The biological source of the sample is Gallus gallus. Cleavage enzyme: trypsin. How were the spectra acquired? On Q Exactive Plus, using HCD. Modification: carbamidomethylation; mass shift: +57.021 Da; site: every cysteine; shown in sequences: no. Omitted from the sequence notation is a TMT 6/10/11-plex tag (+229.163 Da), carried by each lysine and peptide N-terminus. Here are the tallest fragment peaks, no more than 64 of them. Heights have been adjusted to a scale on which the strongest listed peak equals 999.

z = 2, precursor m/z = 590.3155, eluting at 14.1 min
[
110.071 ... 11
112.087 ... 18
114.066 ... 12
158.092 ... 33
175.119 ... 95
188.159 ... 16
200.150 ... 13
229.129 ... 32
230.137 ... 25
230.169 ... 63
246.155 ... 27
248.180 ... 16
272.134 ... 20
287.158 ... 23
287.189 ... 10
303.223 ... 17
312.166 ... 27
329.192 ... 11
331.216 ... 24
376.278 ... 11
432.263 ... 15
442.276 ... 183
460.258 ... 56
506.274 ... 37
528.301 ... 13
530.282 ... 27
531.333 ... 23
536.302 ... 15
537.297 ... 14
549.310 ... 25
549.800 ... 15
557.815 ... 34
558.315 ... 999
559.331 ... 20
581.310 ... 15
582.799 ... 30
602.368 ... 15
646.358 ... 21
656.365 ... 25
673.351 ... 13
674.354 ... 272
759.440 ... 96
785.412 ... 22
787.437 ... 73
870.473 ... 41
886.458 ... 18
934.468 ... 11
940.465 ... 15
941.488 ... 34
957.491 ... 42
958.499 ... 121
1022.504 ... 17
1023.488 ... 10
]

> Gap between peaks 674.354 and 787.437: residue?
Measured gap 113.083 versus residue mass 113.084: a match to leucine or isoleucine (L/I).

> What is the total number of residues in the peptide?
Length: 8 residues.

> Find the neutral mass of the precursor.
Take the m/z, subtract 1.00728, multiply what remains by 2, and you get 1178.616 Da.

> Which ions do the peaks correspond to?
175.119: y1; 246.155: y2; 506.274: y4; 331.216: b1; 460.258: b2; 559.331: b3; 674.354: b4; 787.437: b5; 934.468: b6; 158.092: y1-NH3; 229.129: y2-NH3; 329.192: y3-CH4SO; 442.276: y4-CH4SO; 785.412: y7-CH4SO; 870.473: b6-CH4SO; 303.223: a1; 432.263: a2; 531.333: a3; 646.358: a4; 759.440: a5; 558.315: p-CH4SO 2+; 581.310: p-H2O 2+; 112.087: immonium R-NH3; 230.169: whole tag

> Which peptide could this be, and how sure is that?
1. TEVDIM[Oxidation]AR: very high

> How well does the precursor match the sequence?
Since the calculated m/z is 590.3157, the error works out to -0.3 ppm.

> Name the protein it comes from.
Multifunctional protein ADE2 (AIRC, P38024), residues 161 to 168; the same sequence is also encoded elsewhere (other genes: 2).